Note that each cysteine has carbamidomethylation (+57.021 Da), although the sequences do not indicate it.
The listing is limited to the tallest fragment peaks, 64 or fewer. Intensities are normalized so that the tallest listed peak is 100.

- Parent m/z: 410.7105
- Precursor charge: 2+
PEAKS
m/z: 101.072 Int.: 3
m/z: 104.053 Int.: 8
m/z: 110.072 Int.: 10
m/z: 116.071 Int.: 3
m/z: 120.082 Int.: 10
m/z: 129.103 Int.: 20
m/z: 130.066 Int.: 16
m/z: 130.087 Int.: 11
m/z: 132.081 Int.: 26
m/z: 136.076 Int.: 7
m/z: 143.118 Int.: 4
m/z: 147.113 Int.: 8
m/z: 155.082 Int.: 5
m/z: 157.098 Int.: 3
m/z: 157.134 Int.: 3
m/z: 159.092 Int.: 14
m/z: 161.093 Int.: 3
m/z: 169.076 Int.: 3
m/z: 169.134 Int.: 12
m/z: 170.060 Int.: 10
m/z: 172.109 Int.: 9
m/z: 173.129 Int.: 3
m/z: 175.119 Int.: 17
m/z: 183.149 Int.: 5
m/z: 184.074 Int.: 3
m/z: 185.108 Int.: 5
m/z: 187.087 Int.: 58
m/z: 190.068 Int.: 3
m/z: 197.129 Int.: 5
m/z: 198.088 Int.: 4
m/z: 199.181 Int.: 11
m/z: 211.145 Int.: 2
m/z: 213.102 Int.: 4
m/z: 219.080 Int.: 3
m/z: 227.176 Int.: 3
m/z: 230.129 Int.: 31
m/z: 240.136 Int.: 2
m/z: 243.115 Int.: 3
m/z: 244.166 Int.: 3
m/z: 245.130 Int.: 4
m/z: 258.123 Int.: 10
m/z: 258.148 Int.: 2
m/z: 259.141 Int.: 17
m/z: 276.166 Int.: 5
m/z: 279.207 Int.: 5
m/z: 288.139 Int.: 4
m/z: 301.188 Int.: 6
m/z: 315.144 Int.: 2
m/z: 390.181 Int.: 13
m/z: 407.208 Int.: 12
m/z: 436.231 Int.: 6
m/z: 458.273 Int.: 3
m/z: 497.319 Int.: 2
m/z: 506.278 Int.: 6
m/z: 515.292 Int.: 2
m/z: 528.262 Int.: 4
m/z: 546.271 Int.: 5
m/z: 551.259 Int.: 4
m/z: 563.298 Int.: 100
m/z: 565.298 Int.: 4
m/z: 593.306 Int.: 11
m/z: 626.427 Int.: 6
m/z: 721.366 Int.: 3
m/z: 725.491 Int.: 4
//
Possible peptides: {"WATDLSK": "45%", "another sequence or form": "55%"}
Labelled peaks:
129.103	y(1)-H2O
130.087	y(1)-NH3
147.113	y(1)
159.092	imm W
230.129	a(2)
258.123	b(2)
546.271	y(5)-NH3
563.298	y(5)

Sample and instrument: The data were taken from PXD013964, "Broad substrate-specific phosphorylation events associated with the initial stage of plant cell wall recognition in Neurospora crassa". Species sampled: Neurospora crassa. The sample: strain: FGSC 2489; genotype: wild type; medium: Vogel's salts, pre-grown on 2% sucrose; treatment: D-xylose; dose: 2 mM; time: 2 minute. Digested with trypsin. Acquisition was done on Q Exactive.